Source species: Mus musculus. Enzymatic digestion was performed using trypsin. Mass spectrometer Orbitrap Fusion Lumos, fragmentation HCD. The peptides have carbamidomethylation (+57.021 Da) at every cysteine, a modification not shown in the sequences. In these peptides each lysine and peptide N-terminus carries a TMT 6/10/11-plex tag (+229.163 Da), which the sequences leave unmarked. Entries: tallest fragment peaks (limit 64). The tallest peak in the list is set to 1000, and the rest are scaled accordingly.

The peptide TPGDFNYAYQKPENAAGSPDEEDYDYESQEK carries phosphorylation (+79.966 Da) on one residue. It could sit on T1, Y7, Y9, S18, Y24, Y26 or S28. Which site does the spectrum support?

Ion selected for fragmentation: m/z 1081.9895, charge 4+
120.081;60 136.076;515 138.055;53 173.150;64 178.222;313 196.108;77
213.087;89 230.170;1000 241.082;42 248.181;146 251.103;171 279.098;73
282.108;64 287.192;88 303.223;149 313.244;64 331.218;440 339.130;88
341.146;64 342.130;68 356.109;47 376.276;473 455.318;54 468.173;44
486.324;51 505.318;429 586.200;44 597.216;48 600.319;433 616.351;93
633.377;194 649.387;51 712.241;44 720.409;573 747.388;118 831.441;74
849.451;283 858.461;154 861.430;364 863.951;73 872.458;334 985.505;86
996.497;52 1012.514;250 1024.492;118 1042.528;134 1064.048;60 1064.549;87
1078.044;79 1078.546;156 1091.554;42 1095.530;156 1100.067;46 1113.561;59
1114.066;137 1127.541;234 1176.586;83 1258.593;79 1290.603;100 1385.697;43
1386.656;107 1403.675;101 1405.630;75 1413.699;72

Modification site S18, peptide TPGDFNYAYQKPENAAGS[Phospho]PDEEDYDYESQEK. The assignment to S18 agrees with y8 at 1290.603 and y9 at 1405.630, while the assignment to Y24 does not. A modification at S18 accounts for y6 at 1012.514, y7 at 1127.541 and y8 at 1290.603, whereas one at Y26 does not. Ion evidence (b11^2+ at 872.458, b14^2+ at 1042.528 and b10 at 1386.656) fits S18, not Y9.

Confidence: 99%
Identified fragments:
m/z 120.08: F immonium
m/z 136.08: Y immonium
m/z 213.09: internal PD
m/z 230.17: tag ion
m/z 251.10: internal DY-CO
m/z 279.10: internal DY
m/z 303.22: a1
m/z 331.22: b1
m/z 341.15: internal PEN
m/z 342.13: internal PDE
m/z 376.28: y1
m/z 455.32: internal KP
m/z 486.32: internal QK
m/z 505.32: y2
m/z 586.20: internal PDEED
m/z 600.32: b4
m/z 616.35: y3-NH3
m/z 633.38: y3
m/z 649.39: internal YQK
m/z 720.41: y4
m/z 747.39: b5
m/z 831.44: y5-H2O
m/z 849.45: y5
m/z 861.43: b6
m/z 863.95: b11-NH3^2+
m/z 872.46: b11^2+
m/z 985.51: b13^2+
m/z 996.50: a7
m/z 1012.51: y6
m/z 1024.49: b7
m/z 1042.53: b14^2+
m/z 1078.04: b15^2+
m/z 1078.55: b15^2+ isotope
m/z 1095.53: b8
m/z 1113.56: b16^2+
m/z 1114.07: b16^2+ isotope
m/z 1127.54: y7
m/z 1176.59: b18-H3PO4^2+
m/z 1258.59: b9
m/z 1290.60: y8
m/z 1386.66: b10
m/z 1405.63: y9